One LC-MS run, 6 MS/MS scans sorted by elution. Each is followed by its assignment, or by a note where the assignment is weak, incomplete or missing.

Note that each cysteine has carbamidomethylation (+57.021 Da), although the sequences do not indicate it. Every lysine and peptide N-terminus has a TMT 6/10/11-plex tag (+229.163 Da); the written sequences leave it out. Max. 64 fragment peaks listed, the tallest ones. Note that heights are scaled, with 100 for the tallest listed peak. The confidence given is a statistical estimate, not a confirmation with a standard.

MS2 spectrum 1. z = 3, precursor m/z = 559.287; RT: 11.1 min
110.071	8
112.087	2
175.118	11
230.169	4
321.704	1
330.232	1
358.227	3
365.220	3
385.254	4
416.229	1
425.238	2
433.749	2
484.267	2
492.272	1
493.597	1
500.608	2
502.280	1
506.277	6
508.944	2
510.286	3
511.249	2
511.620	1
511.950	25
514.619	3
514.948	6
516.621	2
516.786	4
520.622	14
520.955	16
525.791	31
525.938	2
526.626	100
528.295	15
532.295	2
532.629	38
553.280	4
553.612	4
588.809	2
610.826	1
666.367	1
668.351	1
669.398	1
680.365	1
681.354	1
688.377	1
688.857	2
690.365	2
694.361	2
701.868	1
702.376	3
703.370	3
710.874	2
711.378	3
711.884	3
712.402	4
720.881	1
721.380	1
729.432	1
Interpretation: QTS(ph)PSHSTRPIR
Match probability: 0.90
Not ruled out: QT(ph)SPSHSTRPIR (0.05)
Modifications: phosphorylation on S3
Calculated mass: 1674.8406 Da
Taxon: Danio rerio
Fragment ions for the first candidate: immonium H 110.071, immonium R-NH3 112.087, y1 175.118, cleaved tag 230.169, y5(2+) 321.704, a1 330.232, b1 358.227, y6(2+) 365.220, y3 385.254, y7-NH3(2+) 425.238, y7(2+) 433.749, y9-H2O(2+) 516.786, y9(2+) 525.791, precursor-H3PO4(3+) 526.626, b3-H3PO4 528.295, precursor-H2O(3+) 553.280, precursor-NH3(3+) 553.612, y11-H3PO4(2+) 610.826, b11-H3PO4(2+) 702.376, y6-NH3 712.402, y6 729.432

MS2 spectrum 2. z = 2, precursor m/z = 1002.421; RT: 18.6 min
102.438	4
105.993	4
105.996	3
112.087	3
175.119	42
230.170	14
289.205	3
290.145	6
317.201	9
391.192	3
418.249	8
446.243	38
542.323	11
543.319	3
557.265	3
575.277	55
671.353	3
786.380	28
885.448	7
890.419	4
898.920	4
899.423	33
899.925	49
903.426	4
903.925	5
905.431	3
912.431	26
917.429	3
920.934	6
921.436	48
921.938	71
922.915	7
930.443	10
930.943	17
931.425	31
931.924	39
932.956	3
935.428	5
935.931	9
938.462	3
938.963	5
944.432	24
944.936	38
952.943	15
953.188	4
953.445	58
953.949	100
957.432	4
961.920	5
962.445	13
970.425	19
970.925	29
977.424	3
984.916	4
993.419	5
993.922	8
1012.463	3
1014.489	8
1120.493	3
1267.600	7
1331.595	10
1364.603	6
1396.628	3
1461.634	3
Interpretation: SEPQDVEM(ox)TS(ph)PSTDR
Match probability: 0.85
Not ruled out: SEPQDVEM(ox)T(ph)SPSTDR (0.05)
Modifications: oxidation on M8 and phosphorylation on S10
Calculated mass: 2002.8394 Da
Taxon: Danio rerio
Fragment ions for the first candidate: immonium R-NH3 112.087, y1 175.119, cleaved tag 230.170, a1 289.205, y2 290.145, b1 317.201, y3 391.192, a2 418.249, b2 446.243, y5-H2O 557.265, y5 575.277, b4 671.353, b5 786.380, b6 885.448, precursor-CH4SO(2+) 970.425, precursor-CH4SO(2+) M+1 970.925, precursor-H2O(2+) 993.419, precursor-H2O(2+) M+1 993.922, b7 1014.489, y10-H3PO4 1120.493, b10-H3PO4 1331.595

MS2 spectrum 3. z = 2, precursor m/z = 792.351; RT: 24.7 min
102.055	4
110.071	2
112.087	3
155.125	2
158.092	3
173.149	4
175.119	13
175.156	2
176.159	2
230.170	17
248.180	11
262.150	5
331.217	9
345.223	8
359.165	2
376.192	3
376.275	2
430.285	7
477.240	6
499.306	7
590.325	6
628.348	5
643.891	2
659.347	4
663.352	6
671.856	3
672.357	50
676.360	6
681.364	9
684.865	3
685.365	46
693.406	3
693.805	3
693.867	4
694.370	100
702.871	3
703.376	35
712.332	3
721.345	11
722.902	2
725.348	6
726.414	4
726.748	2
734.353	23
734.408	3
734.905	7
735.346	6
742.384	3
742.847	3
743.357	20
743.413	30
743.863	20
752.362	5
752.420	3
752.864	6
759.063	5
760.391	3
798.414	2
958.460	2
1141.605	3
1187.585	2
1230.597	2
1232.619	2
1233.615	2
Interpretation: TVS(ph)ETS(ph)LTNSR
Match probability: 0.85
Not ruled out: TVS(ph)ET(ph)SLTNSR (0.10)
Modifications: phosphorylation on S3 and phosphorylation on S6
Calculated mass: 1582.6844 Da
Taxon: Danio rerio
Fragment ions for the first candidate: immonium E 102.055, immonium R-NH3 112.087, y1-NH3 158.092, y1 175.119, cleaved tag 230.170, y2 262.150, b1 331.217, y3-NH3 359.165, y3 376.192, b2 430.285, y4 477.240, b3-H3PO4 499.306, y5 590.325, b4-H3PO4 628.348, y6-H3PO4 659.347, precursor-H3PO4(2+) 743.357, precursor-H3PO4(2+) M+1 743.863, y7-H3PO4 760.391

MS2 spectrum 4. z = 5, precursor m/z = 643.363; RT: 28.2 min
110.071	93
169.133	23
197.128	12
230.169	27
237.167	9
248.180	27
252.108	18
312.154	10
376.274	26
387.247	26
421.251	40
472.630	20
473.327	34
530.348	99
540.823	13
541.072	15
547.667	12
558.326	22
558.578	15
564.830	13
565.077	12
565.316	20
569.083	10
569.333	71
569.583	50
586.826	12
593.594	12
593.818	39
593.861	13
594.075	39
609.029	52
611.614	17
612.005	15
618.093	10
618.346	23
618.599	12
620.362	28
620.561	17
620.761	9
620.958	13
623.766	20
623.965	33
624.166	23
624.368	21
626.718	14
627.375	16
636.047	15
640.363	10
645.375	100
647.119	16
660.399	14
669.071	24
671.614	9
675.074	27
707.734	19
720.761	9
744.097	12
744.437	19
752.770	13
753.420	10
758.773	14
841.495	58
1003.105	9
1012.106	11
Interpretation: KADGVKEPQT(ph)TVVHNPVDGPK
Match probability: 0.50
Not ruled out: KADGVKEPQTT(ph)VVHNPVDGPK (0.50)
Taxon: Danio rerio
Fragment ions for the first candidate: immonium H 110.071, cleaved tag 230.169, y2(2+) 237.167, int(PVD) 312.154, y1 376.274, b3(2+) 387.247, y6(2+) 421.251, b7(3+) 472.630, y2 473.327, y3 530.348, b9(3+) 547.667, precursor-H3PO4(5+) 623.766, precursor-H3PO4(5+) M+1 623.965, precursor-H3PO4(5+) M+2 624.166, precursor-H3PO4(5+) M+3 624.368, y4 645.375, b13(3+) 707.734, y5 744.437, b14(3+) 753.420, y6 841.495, b13-H3PO4(2+) 1012.106

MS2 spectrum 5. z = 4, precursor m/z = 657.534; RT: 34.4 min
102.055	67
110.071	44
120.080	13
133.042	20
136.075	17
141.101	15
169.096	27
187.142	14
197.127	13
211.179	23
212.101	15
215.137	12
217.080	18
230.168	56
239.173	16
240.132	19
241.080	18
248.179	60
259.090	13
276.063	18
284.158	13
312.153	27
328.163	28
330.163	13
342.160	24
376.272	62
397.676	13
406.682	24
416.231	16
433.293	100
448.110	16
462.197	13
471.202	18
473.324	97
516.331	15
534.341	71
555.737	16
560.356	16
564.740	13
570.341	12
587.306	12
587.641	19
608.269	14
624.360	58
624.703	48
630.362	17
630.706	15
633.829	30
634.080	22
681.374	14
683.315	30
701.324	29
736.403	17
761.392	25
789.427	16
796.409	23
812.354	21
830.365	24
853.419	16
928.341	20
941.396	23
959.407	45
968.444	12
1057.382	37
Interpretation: EGS(ph)SEEELDTLCDGDM(ox)TGK
Match probability: 0.60
Not ruled out: EGSS(ph)EEELDTLCDGDM(ox)TGK (0.40)
Taxon: Danio rerio
Fragment ions for the first candidate: immonium E 102.055, immonium C(cam) 133.042, cleaved tag 230.168, int(LDT-H2O) 312.153, int(LDT) 330.163, y1 376.272, b2 416.231, y2 433.293, int(CDGD) 448.110, y3-H2O 516.331, y3 534.341, y8-H2O(2+) 555.737, y8(2+) 564.740, y4 681.374, b5-H3PO4 701.324, y6-CH4SO 789.427, b6-H3PO4 830.365, y6 853.419, b6 928.341, b7-H3PO4 959.407, y7 968.444, b7 1057.382

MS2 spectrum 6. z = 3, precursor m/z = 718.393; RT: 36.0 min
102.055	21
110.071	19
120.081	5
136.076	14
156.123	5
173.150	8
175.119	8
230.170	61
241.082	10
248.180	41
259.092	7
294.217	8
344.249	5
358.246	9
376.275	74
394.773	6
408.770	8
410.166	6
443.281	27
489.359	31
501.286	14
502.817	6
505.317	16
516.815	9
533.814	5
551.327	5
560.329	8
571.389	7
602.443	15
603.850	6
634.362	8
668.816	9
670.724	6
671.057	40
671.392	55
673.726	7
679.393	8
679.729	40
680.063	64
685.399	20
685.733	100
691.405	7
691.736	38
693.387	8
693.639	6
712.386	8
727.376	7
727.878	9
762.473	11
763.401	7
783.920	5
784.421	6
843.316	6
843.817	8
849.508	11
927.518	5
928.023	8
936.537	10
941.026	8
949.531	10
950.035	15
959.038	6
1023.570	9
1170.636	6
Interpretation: KQTS(ph)FSSSCLLK
Match probability: 0.95
Modifications: phosphorylation on S4
Calculated mass: 2152.1572 Da
Taxon: Danio rerio
Fragment ions: immonium F 120.081, cleaved tag 230.170, b1(2+) 294.217, b2(2+) 358.246, y1 376.275, b3(2+) 408.770, b4-H3PO4(2+) 443.281, y2 489.359, b5-H3PO4(2+) 516.815, b6-H3PO4(2+) 560.329, y3 602.443, b7-H3PO4(2+) 603.850, precursor-H3PO4(3+) 685.733, precursor-H2O(3+) 712.386, b9-H3PO4(2+) 727.376, b9-H3PO4(2+) M+1 727.878, y4 762.473, b10-H3PO4(2+) 783.920, b10-H3PO4(2+) M+1 784.421, y5 849.508, y6 936.537, y7 1023.570, y8 1170.636

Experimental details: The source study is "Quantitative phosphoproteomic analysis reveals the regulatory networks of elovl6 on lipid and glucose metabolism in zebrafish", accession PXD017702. Organism of origin: Danio rerio. Sample details: material: liver; extract: IMAC phosphopeptide enrichment; tmt mix: wild type and elovl6 knockout livers. Protease for the digest: trypsin. Instrument: Q Exactive Plus (fragmentation by HCD).